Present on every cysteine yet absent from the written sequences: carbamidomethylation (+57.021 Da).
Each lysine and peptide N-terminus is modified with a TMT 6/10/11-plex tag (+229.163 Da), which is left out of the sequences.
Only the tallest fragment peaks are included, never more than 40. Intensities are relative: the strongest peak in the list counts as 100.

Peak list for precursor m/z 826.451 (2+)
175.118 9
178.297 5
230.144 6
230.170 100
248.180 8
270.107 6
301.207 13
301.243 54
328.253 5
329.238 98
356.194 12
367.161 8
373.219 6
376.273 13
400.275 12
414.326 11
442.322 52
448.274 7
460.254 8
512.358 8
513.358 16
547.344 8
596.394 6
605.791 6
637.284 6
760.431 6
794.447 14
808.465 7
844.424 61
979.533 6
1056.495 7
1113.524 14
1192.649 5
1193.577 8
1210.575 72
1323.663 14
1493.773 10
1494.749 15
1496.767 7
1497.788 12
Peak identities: 175.118: y1; 373.219: y3; 460.254: y4; 844.424: y8; 1056.495: y10; 1113.524: y11; 1210.575: y12; 605.791: y12 2+; 1323.663: y13; 329.238: b1; 442.322: b2; 596.394: b4; 808.465: b6; 979.533: b8; 1192.649: b10; 356.194: y3-NH3; 301.243: a1; 414.326: a2; 270.107: GPD internal; 367.161: PGPD internal; 230.170: cleaved tag
Likeliest peptide: VLPGPDGNVNSPTR, probability 0.99
Calculated monoisotopic mass: 1650.8892 Da; Explained intensity: 76%; From protein: Pogo transposable element with ZNF domain (Pogz, Q8BZH4); Organism: Mus musculus

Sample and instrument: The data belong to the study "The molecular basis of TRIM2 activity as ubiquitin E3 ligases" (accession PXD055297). Organisms in this study: Homo sapiens and Mus musculus. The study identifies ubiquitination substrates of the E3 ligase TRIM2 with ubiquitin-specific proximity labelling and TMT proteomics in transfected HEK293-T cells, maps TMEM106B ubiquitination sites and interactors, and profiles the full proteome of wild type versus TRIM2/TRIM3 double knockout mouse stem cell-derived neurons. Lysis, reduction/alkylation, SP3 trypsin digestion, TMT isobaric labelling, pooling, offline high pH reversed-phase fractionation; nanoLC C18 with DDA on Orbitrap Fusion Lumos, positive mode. Experimental condition: method: TMT isobaric labelling, high pH reversed-phase fractionation, nanoLC-MS/MS DDA; fraction: fraction 10. Enzyme used for proteolysis: trypsin. Precursor fragmentation: HCD.